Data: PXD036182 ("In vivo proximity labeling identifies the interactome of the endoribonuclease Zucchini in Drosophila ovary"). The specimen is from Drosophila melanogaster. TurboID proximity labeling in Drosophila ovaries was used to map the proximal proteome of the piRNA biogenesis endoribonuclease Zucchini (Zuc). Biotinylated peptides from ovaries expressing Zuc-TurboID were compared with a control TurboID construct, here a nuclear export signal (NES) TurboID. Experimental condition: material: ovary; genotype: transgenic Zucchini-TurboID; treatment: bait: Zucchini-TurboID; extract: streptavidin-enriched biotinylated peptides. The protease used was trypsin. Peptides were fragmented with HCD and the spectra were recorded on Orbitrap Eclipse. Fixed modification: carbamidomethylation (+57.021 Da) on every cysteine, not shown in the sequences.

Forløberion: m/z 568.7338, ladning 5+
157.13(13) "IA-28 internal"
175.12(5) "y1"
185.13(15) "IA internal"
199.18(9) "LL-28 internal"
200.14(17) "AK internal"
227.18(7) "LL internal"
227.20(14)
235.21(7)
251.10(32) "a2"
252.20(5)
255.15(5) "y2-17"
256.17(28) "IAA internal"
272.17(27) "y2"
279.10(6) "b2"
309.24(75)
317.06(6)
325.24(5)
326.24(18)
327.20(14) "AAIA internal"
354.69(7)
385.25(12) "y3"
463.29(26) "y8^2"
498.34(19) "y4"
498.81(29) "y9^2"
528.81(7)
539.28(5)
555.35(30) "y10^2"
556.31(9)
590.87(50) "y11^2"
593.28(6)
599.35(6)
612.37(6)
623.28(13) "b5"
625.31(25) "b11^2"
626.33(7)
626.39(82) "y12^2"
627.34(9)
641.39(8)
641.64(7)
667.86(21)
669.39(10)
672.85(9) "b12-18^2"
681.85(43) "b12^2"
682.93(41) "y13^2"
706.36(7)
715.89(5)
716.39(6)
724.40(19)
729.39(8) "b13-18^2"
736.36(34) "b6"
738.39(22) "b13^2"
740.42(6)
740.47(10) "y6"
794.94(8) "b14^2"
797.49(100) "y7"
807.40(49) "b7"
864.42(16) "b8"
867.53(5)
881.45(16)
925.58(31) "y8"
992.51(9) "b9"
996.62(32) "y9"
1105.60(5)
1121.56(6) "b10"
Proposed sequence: DYSRTIAGKEQLLIAAIAKGLEIIPR - 99%
Modifications: none
Elemental formula: C128H219N35O37
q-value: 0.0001
Taxon: Drosophila melanogaster
Precursor neutral mass: 2838.633 Da